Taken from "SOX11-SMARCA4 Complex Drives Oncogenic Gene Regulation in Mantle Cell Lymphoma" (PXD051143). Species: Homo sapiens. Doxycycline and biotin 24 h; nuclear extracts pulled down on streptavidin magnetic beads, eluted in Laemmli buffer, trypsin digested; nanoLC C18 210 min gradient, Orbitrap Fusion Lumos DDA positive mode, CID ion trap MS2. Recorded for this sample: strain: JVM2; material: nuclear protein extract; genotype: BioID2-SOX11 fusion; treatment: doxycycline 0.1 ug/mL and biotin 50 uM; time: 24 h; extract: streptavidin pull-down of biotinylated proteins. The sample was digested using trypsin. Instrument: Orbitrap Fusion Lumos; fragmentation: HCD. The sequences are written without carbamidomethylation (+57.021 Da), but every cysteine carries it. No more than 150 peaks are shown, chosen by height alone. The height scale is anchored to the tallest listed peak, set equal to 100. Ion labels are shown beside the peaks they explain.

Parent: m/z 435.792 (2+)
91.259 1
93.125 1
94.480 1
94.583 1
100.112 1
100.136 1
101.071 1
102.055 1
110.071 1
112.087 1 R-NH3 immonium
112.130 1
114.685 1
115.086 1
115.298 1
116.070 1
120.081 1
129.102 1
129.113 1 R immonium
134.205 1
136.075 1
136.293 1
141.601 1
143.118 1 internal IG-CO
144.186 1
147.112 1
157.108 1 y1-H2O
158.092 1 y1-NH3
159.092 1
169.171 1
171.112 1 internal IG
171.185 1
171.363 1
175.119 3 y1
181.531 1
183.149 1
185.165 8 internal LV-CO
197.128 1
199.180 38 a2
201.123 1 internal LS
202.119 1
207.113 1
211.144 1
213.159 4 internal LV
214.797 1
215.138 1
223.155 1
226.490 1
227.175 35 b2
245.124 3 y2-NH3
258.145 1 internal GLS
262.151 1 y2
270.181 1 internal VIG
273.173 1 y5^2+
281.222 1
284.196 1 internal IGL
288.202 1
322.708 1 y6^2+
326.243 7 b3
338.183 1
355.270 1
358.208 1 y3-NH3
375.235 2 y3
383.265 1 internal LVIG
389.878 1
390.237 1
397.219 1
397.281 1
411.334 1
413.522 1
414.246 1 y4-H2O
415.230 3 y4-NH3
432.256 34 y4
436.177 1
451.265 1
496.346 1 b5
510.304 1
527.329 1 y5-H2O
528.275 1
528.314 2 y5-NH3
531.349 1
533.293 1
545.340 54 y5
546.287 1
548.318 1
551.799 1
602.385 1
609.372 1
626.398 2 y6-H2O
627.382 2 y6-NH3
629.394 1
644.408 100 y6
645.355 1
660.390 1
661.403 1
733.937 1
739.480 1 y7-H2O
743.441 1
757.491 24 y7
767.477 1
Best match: ILVIGLSR
Conf.: 99%
Other candidates: nothing close
Chemical formula: C40H75N11O10
Calculated mass: 869.5698 Da
Share of listed intensity explained: 94%
Bonds covered: 7 of 7